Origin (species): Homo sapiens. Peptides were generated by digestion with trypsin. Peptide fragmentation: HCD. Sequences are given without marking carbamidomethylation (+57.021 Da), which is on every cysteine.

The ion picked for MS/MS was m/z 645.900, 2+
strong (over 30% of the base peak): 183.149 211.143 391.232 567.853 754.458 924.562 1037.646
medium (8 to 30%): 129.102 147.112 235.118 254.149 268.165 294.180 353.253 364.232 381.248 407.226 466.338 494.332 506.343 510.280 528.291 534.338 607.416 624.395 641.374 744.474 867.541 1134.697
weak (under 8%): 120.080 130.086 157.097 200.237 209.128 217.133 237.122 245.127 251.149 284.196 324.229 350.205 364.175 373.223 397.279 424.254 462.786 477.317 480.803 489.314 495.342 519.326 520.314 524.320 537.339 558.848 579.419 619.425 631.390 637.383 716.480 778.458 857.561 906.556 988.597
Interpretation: [Carbamyl]-LPLGLLLHPFK (prob. 99%)
Modified residues: carbamylation on the N-terminus; Intensity explained: 80%; From protein: Protein transport protein Sec24A (SEC24A, O95486); Position in protein: 405-415; Species: Homo sapiens
Fragment annotation: 147.112: y_1; 294.180: y_2; 391.232: y_3; 528.291: y_4; 641.374: y_5; 754.458: y_6; 867.541: y_7; 924.562: y_8; 462.786: y_8++; 1037.646: y_9; 519.326: y_9++; 1134.697: y_10; 567.853: y_10++; 157.097: b_1; 254.149: b_2; 424.254: b_4; 537.339: b_5; 130.086: y_1-NH3; 373.223: y_3-H2O; 510.280: y_4-H2O; 129.102: a_1; 637.383: precursor-NH3++; 183.149: int PL-CO; 211.143: int PL; 217.133: int PF-CO; 235.118: int HP; 245.127: int PF; 251.149: int LH; 268.165: int PLG; 284.196: int LGL; 364.232: int LLH; 381.248: int PLGL; 397.279: int LGLL; 477.317: int LLLH; 494.332: int PLGLL; 607.416: int PLGLLL; 120.080: immonium F